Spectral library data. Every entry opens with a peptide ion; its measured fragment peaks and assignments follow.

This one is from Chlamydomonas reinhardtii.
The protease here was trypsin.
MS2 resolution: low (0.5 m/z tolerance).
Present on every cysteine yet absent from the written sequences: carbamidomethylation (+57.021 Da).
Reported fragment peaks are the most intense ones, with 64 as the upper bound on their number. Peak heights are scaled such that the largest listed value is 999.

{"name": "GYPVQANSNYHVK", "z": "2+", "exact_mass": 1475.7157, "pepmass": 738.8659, "mz": [325.1,474.4,521.8,529.0,531.0,545.4,546.3,568.2,611.7,615.5,616.4,617.7,618.6,620.0,621.0,629.0,630.1,631.4,635.2,643.0,660.5,666.4,675.4,699.4,707.0,707.9,710.1,711.7,713.2,715.5,720.5,721.3,722.1,723.1,730.2,731.0,747.3,814.5,827.8,829.9,847.4,848.5,859.6,861.4,862.4,865.9,873.1,899.7,927.0,927.7,931.7,932.5,933.4,934.6,1001.1,1003.4,1004.5,1043.5,1060.5,1061.6,1231.6,1244.2,1303.0,1331.6], "intensity": [22,14,23,14,16,23,16,17,27,14,28,16,18,79,53,999,185,16,14,17,23,30,17,15,21,19,17,23,19,14,21,40,41,15,115,33,17,16,35,15,23,14,15,61,40,14,30,14,90,37,34,94,60,15,14,16,16,24,82,43,18,20,15,18], "ann": ["","","y9-18(2+)","","","b5","","","","","b6","","","","","y11(2+)","","","","","y5","","","","","","","","","","","","","","","","","","","","","","","y7","y7 13C","","","","","","","y8","y8 13C","","","","","y9-17","y9","y9 13C","","","",""]}
Conf.: almost certain

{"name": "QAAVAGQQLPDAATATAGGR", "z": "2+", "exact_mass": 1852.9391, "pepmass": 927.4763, "mz": [424.2,453.1,474.9,633.5,668.5,675.9,700.1,701.0,701.9,704.4,717.8,719.1,737.6,738.5,739.5,775.4,789.2,801.6,802.5,828.1,832.6,850.5,851.5,852.3,867.5,868.6,873.5,880.1,892.4,904.5,907.6,909.2,910.1,918.4,919.2,951.5,960.8,964.4,969.5,978.2,982.5,987.6,988.6,1002.2,1003.1,1008.9,1012.3,1013.5,1021.6,1024.4,1060.7,1085.1,1086.0,1100.7,1101.5,1133.0,1228.7,1400.7,1401.7,1402.7,1413.8,1414.8,1484.9,1485.8], "intensity": [78,124,97,163,132,137,84,233,134,79,194,114,98,244,224,71,101,345,145,79,70,316,167,92,281,96,84,73,82,68,65,169,189,165,111,175,69,70,97,95,77,999,312,230,121,69,77,68,72,78,112,179,96,272,79,67,114,186,151,82,179,115,121,67], "ann": ["b5-17","","","y7","","","","","","y8","","","b8-17","","","y9","","","","y18(2+)","","b9-17","b9-17 13C","","b9","b9 13C","","","","","","","","precursor-18(2+)","","","","b10","y11-18","","","y11","y11 13C","","","","","","","","","","","y12","y12 13C","","y13","","","","y15","y15 13C","y16","y16 13C"]}
Conf.: almost certain

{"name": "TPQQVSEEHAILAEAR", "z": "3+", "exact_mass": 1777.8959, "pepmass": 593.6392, "mz": [246.1,318.2,353.2,355.1,371.1,383.2,431.2,432.0,446.3,459.2,479.5,496.3,505.3,508.8,511.2,518.8,521.8,524.0,527.8,533.2,545.3,554.3,555.3,559.5,560.3,575.1,576.1,581.7,584.1,584.9,610.5,611.3,613.2,613.8,658.4,659.4,662.9,667.5,672.4,673.3,674.3,702.0,703.0,717.5,718.3,727.0,743.4,744.4,753.5,758.6,759.4,767.2,768.2,782.1,782.8,786.4,791.0,816.4,817.3,857.4,869.6,899.4,917.5,918.5], "intensity": [174,78,85,73,77,111,138,67,151,74,90,170,134,142,71,429,421,77,226,90,169,573,65,725,485,144,509,110,105,999,153,63,176,156,114,67,181,90,229,280,79,109,87,57,119,191,163,72,81,87,135,219,95,146,176,85,142,295,130,62,65,93,329,143], "ann": ["y2","","","","","","","","y4","","","","y9(2+)","","","b9(2+)","","","y14(3+)","","","b5 or b10(2+)","","y5","","","","","","","","","y11(2+) or a6","","","","y12(2+)","b12(2+)","y6","","","","","","","y13(2+)","y7","y7 13C","","","","b14(2+)","","","","","y14(2+)","","","","","b8","",""]}
Conf.: almost certain

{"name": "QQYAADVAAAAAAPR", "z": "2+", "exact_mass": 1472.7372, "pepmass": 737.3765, "mz": [272.1,343.2,355.1,356.2,411.2,412.2,414.3,474.2,485.3,514.4,521.3,551.5,552.3,556.4,582.0,588.1,615.3,627.4,658.8,660.4,680.4,684.2,685.0,686.1,698.4,699.4,717.3,719.3,720.2,725.4,728.6,729.4,759.4,760.3,798.6,809.8,811.1,821.5,830.3,831.4,834.0,839.7,859.0,876.1,883.2,912.5,913.6,918.3,919.3,920.2,927.6,938.4,969.6,972.5,983.6,1019.2,1027.6,1028.6,1029.6,1043.6,1101.7,1102.7,1103.7,1104.6], "intensity": [46,70,247,48,340,82,62,50,85,70,50,204,72,65,50,56,112,75,44,62,67,257,767,68,121,72,69,72,218,70,790,178,48,44,46,45,44,63,61,45,54,48,59,49,60,71,49,45,90,68,73,88,58,57,45,53,619,502,154,45,303,290,999,56], "ann": ["y2","y3","","","","","y4","b4-17","y5","","","","","y6","","","","y7","","b6-17","","","","","y8","","","","","","precursor-18(2+)","","b7-17","","","","","","","","","","","","","y10","y10 13C","","","","","","","b10-17","y11","","","","","b11-17","","","",""]}
Conf.: almost certain